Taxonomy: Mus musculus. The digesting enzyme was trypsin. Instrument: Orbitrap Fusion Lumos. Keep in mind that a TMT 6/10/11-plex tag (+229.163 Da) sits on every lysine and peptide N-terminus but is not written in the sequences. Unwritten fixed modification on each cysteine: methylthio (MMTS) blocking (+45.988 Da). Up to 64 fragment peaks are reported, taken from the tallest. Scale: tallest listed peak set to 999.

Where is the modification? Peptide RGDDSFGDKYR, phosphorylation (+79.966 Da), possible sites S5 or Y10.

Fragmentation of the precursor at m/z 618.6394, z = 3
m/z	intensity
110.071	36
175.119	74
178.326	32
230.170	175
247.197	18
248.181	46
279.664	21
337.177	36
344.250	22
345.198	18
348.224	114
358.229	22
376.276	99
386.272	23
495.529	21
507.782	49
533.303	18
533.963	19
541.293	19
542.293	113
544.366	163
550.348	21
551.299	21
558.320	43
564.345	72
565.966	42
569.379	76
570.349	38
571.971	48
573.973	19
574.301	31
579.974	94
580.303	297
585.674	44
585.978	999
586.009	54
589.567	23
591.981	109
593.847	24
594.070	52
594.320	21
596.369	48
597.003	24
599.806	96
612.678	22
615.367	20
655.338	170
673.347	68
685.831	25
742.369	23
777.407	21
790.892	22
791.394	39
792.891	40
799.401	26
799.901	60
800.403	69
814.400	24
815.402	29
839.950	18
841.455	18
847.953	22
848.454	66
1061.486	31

Ion(s) y3++ at 348.224 and y6++ at 507.782: match for S5, no match for Y10. So it is S5: RGDDS[Phospho]FGDKYR.

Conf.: 99%
Peak annotations:
175.119: y1
230.170: tag ion
279.664: b3++
337.177: b4++
348.224: y3++
386.272: b1
507.782: y6++
541.293: b3-NH3
542.293: y7-H3PO4++
558.320: b3
585.978: precursor-H3PO4+++
599.806: y8-H3PO4++
655.338: b4-H2O
673.347: b4
685.831: y10-H3PO4++
742.369: b5-H3PO4
1061.486: b8-H3PO4